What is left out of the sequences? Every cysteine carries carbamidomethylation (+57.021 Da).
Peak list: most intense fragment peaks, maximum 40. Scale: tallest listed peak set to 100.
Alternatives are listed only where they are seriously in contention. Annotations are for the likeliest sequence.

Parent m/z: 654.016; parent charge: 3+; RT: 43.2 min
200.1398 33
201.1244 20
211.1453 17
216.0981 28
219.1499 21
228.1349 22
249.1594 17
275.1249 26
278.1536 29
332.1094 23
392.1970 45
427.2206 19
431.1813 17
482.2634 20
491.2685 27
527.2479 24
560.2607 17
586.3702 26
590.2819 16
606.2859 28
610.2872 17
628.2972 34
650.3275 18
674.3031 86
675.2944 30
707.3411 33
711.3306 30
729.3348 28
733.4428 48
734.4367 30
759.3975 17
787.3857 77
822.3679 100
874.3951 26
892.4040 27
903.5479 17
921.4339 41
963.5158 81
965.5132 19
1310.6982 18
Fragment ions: 963.5158 y8, 482.2634 y8 2+, 275.1249 b2 +HH, 560.2607 b5 +VAD, 674.3031 b6 +N, 787.3857 b7 +I, 427.2206 b4-H2O, 590.2819 int. PTLDY
Peptide call: HHVADNIPIPTLDYLNK, probability 85%
Modifications: none
Molecular formula: C89H138N24O26
Calculated mass: 1959.0214 Da
Cleavages seen: 5 of 16
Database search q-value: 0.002
Neutral mass: 1959.026 Da
Termini: one end was not made by the enzyme
Stretches of unproven order: V3-D5, P8-I9, P10-K17

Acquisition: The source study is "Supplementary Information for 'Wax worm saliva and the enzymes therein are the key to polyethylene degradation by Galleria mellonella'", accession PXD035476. Sample from Galleria mellonella. Experimental condition: material: saliva; time: larva; medium: beeswax. For digestion, trypsin was used. Instrument used: Q Exactive HF.